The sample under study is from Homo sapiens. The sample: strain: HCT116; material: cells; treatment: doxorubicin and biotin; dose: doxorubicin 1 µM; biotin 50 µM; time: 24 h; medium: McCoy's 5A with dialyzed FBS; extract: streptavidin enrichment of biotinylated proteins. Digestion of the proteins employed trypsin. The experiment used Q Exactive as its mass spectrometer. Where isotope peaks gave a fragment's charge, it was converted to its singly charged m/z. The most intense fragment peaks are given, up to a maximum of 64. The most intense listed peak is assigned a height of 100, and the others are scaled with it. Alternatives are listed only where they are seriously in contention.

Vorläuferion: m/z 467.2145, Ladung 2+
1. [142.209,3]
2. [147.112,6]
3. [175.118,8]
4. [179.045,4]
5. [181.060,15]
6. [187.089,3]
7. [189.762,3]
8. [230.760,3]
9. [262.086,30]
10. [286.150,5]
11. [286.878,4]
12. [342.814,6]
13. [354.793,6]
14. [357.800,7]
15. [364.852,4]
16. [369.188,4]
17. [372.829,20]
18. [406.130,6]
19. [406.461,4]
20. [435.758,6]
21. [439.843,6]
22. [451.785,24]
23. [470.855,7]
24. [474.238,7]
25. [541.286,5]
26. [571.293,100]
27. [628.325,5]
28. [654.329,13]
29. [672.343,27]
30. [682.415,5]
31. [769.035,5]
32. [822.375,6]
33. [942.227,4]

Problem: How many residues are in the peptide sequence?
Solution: The peptide has 8 residues.

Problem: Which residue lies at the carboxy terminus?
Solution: Arginine, R.

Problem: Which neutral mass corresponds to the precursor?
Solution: M = (m/z − 1.00728) × 2 = 932.414 Da.

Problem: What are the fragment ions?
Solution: 175.118 (y1), 262.086 (b2), 286.150 (y5²⁺), 474.238 (y4), 571.293 (y5), 654.329 (y6-H2O), 672.343 (y6)

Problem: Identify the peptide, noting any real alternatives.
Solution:
- NM[+15.9949]TPGQNR	highly likely, 95%

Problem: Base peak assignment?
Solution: At m/z 571.293 the ion is y5, which denotes the last 5 residues (PGQNR), charge 1+.

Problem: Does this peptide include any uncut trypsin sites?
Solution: There are none.

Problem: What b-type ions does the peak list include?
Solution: b2.

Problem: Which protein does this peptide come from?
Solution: Nuclear pore complex protein Nup153 (NUP153, P49790), residues 411 to 418.